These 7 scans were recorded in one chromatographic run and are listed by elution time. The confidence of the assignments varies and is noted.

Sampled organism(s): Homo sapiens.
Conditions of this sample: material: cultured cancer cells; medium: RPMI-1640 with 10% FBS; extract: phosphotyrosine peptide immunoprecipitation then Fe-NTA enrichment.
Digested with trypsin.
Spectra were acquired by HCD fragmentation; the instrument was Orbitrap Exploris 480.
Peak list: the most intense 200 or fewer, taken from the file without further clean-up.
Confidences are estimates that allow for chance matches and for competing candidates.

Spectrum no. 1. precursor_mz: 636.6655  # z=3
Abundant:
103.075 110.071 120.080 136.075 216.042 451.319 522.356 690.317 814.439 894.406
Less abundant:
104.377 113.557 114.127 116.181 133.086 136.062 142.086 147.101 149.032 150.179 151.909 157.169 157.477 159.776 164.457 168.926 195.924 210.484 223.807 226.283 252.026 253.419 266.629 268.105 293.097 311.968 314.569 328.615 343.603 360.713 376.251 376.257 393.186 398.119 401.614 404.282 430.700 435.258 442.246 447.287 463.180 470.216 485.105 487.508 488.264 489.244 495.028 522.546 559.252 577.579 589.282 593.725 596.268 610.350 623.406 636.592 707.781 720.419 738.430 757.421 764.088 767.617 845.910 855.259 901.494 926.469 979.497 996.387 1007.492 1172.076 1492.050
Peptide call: (tmtpro)-AAY(ph)FGIYDTAK(tmtpro)
ID confidence: very strong, 98%
Mods: a TMTpro tag on the N-terminus, phosphorylation on Y3 and a TMTpro tag on K11 | Precursor error: +1.0 ppm | Species: Homo sapiens | Order not shown by the fragments: F4-G5
Explained peaks: 451.319 y(1), 522.356 y(2), 623.406 y(3), 738.430 y(4), 901.494 y(5), 376.251 b(1), 447.287 b(2), 690.317 b(3), 894.406 b(5), 1007.492 b(6), 720.419 y(4)-H2O, 360.713 y(4)-H2O++, 442.246 y(5)-H2O++, 979.497 a(6), 120.080 immonium F, 136.075 immonium Y, 216.042 immonium Y(ph)

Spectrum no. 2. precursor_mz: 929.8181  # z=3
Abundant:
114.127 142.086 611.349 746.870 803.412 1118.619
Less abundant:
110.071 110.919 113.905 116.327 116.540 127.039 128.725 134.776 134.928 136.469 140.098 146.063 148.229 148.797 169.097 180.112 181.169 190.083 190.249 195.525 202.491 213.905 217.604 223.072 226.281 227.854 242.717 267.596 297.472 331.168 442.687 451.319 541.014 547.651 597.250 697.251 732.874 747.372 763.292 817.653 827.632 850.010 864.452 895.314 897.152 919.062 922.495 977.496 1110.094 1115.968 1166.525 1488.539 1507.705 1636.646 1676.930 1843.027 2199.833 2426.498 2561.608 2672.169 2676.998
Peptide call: (tmtpro)-YK(tmtpro)Y(ph)GYEIPVDM(ox)LC(cam)K(tmtpro)
ID confidence: weak, 40%
Close rivals: (tmtpro)-YK(tmtpro)YGY(ph)EIPVDM(ox)LC(cam)K(tmtpro) - very weak, 35%; (tmtpro)-Y(ph)K(tmtpro)YGYEIPVDM(ox)LC(cam)K(tmtpro) - very weak, 10%
Positional isomers that this scan does not fully resolve.
Species: Homo sapiens
Explained peaks, taking the likeliest candidate: 451.319 y(1), 611.349 y(2), 746.870 b(6)++, 803.412 b(7)++, 922.495 y(5)-CH4SO, 1118.619 y(7)-CH4SO, 897.152 p-H3PO4+++, 747.372 b(6)++ isotope

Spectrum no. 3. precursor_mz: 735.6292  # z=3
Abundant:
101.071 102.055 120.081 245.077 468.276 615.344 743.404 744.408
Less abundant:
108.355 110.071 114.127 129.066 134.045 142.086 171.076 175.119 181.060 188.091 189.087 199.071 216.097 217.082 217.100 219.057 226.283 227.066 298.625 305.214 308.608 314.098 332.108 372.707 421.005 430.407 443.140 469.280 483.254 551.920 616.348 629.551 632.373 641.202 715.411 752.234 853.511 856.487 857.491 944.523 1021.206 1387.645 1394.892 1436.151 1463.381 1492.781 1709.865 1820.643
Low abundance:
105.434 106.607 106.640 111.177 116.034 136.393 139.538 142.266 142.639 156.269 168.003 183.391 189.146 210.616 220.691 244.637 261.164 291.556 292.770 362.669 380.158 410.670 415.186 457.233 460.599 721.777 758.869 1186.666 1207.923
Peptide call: (tmtpro)-YFQIS(ph)QDEDESESED
ID confidence: weak, 40%
Close rivals: (tmtpro)-YFQISQDEDESES(ph)ED - very weak, 30%; (tmtpro)-YFQISQDEDES(ph)ESED - very weak, 15%
Positional isomers that this scan does not fully resolve.
Species: Homo sapiens
Explained peaks, taking the likeliest candidate: 468.276 b(1), 615.344 b(2), 743.404 b(3), 856.487 b(4), 116.034 y(1)-H2O, 245.077 y(2)-H2O, 332.108 y(3)-H2O, 715.411 a(3), 101.071 immonium Q, 102.055 immonium E, 120.081 immonium F, 305.214 intact tag, 469.280 b(1) isotope, 616.348 b(2) isotope, 744.408 b(3) isotope, 857.491 b(4) isotope

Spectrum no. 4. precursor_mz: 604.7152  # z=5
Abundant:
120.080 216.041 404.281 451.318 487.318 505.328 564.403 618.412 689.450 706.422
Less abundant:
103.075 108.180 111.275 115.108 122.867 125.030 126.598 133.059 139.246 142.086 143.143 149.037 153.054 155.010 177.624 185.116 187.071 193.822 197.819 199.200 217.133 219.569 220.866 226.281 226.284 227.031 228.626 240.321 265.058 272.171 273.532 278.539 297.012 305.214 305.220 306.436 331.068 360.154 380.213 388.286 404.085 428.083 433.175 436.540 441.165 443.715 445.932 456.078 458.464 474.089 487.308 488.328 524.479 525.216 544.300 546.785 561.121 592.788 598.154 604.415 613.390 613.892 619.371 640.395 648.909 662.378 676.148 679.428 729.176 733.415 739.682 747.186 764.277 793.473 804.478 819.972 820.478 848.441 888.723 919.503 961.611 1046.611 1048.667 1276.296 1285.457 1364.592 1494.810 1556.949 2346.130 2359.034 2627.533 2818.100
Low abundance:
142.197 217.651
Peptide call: (tmtpro)-VTIADDY(ph)SDPFDAK(tmtpro)NDLK(tmtpro)
ID confidence: moderate, 80%
Close rivals: (tmtpro)-VTIADDYS(ph)DPFDAK(tmtpro)NDLK(tmtpro) - very weak, 15%
Positional isomers that this scan does not fully resolve.
Species: Homo sapiens
Explained peaks, taking the likeliest candidate: 451.318 y(1), 564.403 y(2), 679.428 y(3), 793.473 y(4), 613.390 y(5)++, 648.909 y(6)++, 706.422 y(7)++, 404.281 b(1), 505.328 b(2), 618.412 b(3), 689.450 b(4), 804.478 b(5), 919.503 b(6), 1364.592 b(9), 217.651 y(1)-NH3++, 640.395 y(6)-NH3++, 819.972 y(9)-NH3++, 487.318 b(2)-H2O, 187.071 internal AD, 331.068 internal Y(ph)S, 360.154 internal DPF, 474.089 internal DDY(ph), 561.121 internal DDY(ph)S, 619.371 internal DAK(tmtpro), 662.378 internal K(tmtpro)ND, 733.415 internal DAK(tmtpro)N, 120.080 immonium F, 216.041 immonium Y(ph), 305.214 intact tag, 613.892 y(5)++ isotope, 820.478 y(9)-NH3++ isotope

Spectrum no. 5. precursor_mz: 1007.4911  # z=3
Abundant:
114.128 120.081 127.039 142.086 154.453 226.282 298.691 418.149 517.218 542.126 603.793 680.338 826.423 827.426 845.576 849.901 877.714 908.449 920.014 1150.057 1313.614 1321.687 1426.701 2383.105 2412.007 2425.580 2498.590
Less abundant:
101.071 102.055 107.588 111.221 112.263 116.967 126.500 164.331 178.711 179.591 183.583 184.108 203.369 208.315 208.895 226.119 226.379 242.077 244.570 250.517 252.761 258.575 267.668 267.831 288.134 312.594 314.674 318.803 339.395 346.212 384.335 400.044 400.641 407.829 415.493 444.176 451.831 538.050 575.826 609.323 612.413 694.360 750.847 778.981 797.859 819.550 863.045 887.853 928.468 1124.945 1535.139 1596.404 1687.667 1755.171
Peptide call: (tmtpro)-AAASMGDTLSEQQLGDSDIPVIVY(ph)R
ID confidence: strong, 90%
Mods: a TMTpro tag on the N-terminus and phosphorylation on Y24 | Precursor error: -0.6 ppm | Species: Homo sapiens | Order not shown by the fragments: A1-D7, T8-Q13, G15-I19, P20-I22, Y24-R25
Explained peaks: 418.149 y(2), 517.218 y(3), 826.423 y(6), 1313.614 y(11), 1426.701 y(12), 908.449 b(7), 101.071 immonium Q, 102.055 immonium E, 827.426 y(6) isotope

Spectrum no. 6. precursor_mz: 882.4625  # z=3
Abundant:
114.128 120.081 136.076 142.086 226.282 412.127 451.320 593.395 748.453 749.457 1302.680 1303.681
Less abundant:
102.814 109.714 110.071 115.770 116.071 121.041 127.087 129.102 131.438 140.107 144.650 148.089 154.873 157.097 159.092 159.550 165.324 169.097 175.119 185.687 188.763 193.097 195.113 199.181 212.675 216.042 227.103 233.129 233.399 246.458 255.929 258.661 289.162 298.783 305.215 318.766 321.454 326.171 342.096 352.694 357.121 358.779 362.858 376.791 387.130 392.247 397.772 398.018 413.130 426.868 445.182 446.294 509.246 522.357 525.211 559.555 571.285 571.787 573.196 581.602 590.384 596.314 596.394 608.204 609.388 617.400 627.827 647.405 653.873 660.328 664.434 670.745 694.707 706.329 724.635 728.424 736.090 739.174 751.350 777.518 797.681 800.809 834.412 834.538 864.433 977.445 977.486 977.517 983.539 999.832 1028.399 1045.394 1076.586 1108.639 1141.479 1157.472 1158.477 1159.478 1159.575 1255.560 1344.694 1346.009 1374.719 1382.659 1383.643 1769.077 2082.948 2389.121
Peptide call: (tmtpro)-SVVGTPAY(ph)LAPEVLLNQGYNR
ID confidence: very strong, 99%
Mods: a TMTpro tag on the N-terminus and phosphorylation on Y8 | Precursor error: +2.6 ppm | Species: Homo sapiens | Order not shown by the fragments: P6-Y8, L9-A10, P11-E12, N16-Q17, G18-Y19
Explained peaks: 175.119 y(1), 289.162 y(2), 509.246 y(4), 751.350 y(6), 864.433 y(7), 977.517 y(8), 1076.586 y(9), 1302.680 y(11), 392.247 b(1), 590.384 b(3), 647.405 b(4), 748.453 b(5), 1159.575 b(8), 326.171 internal PEV, 412.127 internal PAY(ph), 525.211 internal PAY(ph)L, 136.076 immonium Y, 216.042 immonium Y(ph), 305.215 intact tag, 413.130 internal PAY(ph) isotope, 749.457 b(5) isotope, 1303.681 y(11) isotope

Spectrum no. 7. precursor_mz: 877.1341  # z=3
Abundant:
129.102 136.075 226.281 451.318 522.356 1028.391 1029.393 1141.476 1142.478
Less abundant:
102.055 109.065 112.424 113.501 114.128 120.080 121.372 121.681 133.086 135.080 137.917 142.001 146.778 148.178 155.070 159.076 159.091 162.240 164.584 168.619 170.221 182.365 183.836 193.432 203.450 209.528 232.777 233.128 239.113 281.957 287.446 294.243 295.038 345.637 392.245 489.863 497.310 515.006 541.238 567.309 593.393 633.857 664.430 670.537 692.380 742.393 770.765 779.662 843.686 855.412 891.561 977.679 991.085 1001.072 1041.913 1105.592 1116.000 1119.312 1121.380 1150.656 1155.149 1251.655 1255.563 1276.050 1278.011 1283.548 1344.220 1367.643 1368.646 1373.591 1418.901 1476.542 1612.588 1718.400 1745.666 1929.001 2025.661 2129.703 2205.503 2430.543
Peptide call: (tmtpro)-SYDY(ph)DLIIIGGGSGGLAAAK(tmtpro)
ID confidence: weak, 55%
Close rivals: (tmtpro)-SY(ph)DYDLIIIGGGSGGLAAAK(tmtpro) - very weak, 35%
Positional isomers that this scan does not fully resolve.
Species: Homo sapiens
Explained peaks, taking the likeliest candidate: 451.318 y(1), 522.356 y(2), 593.393 y(3), 664.430 y(4), 891.561 y(7), 392.245 b(1), 1028.391 b(5), 1141.476 b(6), 1367.643 b(8), 136.075 immonium Y, 1029.393 b(5) isotope, 1142.478 b(6) isotope, 1368.646 b(8) isotope